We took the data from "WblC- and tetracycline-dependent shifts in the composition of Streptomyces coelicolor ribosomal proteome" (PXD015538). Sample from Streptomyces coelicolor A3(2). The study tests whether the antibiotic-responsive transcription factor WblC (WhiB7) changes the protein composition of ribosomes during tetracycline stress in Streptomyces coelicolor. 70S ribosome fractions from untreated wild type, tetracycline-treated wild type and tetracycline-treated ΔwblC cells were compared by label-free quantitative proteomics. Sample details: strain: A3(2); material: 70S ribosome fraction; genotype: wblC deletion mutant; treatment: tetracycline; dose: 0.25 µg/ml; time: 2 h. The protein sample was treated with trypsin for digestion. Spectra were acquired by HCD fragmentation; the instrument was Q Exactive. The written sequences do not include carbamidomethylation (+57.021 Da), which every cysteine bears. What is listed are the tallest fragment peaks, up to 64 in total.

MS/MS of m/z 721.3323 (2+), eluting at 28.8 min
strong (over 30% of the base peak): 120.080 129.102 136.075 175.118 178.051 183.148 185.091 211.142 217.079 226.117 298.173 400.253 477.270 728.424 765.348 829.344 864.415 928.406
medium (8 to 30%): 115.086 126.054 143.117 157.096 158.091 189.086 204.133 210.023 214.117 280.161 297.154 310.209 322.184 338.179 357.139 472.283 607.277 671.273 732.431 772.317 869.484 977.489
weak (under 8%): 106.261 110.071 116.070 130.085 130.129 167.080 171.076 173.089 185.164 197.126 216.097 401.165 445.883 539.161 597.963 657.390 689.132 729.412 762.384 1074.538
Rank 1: SESPLVGTGM[Oxidation]EYR, confident
Mods: oxidation on M10; Elemental formula: C60H96N16O23S; Intensity explained: 42%; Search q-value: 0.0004; Order not shown by the fragments: S1-E2, S3-P4, G9-E11
Peak labels: 136.075 (imm Y), 158.091 (y1-NH3+), 175.118 (y1+), 189.086 (a2+), 216.097 (internal GTG), 217.079 (b2+), 280.161 (internal SPL-H2O), 298.173 (internal SPL), 310.209 (internal PLV), 338.179 (y2+), 401.165 (b4+), 607.277 (y5-CH4SO+), 671.273 (y5+), 765.348 (y7-CH4SO+), 772.317 (y6+), 829.344 (y7+), 864.415 (y8-CH4SO+), 928.406 (y8+), 977.489 (y9-CH4SO+)